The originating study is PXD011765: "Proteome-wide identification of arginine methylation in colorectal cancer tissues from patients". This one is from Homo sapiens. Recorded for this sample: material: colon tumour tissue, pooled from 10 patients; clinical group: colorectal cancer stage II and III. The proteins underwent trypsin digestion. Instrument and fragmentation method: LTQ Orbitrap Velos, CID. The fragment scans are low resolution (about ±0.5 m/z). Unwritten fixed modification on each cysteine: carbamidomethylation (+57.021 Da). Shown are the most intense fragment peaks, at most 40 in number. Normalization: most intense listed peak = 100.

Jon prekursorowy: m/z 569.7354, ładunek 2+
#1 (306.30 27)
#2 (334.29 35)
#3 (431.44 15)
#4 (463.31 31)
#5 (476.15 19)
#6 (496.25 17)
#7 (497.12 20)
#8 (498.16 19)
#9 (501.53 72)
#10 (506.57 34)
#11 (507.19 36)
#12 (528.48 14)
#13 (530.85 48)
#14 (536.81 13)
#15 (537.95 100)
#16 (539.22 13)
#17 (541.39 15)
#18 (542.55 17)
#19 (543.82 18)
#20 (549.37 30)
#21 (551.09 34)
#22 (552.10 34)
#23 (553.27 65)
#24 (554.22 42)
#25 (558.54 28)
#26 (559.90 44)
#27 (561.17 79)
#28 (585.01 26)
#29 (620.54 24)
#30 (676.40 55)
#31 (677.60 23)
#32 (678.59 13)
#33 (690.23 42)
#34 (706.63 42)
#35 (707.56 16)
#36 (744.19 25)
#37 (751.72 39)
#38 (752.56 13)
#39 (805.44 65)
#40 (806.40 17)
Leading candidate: M(ox)WEDPM(ox)GAR(me), probability 98%
Bond coverage: 3 of 8
Organism: Homo sapiens
Order taken from the database: D4-R9
Fragment annotation: 306.30 (a2), 334.29 (b2), 463.31 (b3), 496.25 (y8 2+), 676.40 (y6), 805.44 (y7), 806.40 (y7 13C)